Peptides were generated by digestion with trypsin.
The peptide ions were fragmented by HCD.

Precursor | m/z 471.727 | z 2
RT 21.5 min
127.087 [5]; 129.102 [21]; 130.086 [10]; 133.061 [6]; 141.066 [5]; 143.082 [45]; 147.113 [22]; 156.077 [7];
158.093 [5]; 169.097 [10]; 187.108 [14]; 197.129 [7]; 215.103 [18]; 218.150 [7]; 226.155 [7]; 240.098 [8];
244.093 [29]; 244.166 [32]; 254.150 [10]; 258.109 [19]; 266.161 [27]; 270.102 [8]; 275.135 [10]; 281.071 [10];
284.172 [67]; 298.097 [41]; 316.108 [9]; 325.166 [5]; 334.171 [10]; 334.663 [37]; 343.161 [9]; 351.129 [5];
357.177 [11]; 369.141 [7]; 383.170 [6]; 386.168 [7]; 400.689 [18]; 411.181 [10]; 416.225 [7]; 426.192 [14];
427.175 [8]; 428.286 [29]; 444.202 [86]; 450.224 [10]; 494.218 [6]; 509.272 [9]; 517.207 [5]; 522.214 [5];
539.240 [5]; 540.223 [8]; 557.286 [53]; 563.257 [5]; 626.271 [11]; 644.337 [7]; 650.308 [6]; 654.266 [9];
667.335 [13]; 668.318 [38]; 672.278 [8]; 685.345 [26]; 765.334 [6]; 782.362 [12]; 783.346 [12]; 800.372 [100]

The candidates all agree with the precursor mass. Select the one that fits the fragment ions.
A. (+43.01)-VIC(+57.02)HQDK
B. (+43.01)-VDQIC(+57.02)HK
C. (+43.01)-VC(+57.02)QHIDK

(+43.01)-VDQIC(+57.02)HK, labeled B.

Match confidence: 99%
Explained peaks: 800.372 is y6+, 444.202 is y3+, 284.172 is y2+, 557.286 is y4+, 143.082 is b1+, 298.097 is internal C(+57.02)H, 668.318 is y5-NH3+, 334.663 is y5-NH3++, 244.093 is internal DQ, 266.161 is y2-H2O+, 685.345 is y5+, 147.113 is y1+, 129.102 is y1-H2O+, 258.109 is b2+, 400.689 is y6++, 426.192 is y3-H2O+, 783.346 is y6-NH3+, 782.362 is y6-H2O+, 357.177 is internal DQI, 130.086 is y1-NH3+, 411.181 is internal IC(+57.02)H, 240.098 is b2-H2O+, 270.102 is internal C(+57.02)H-CO, 427.175 is y3-NH3+, 386.168 is b3+, 369.141 is b3-NH3+, 517.207 is internal DQIC(+57.02), 539.240 is internal QIC(+57.02)H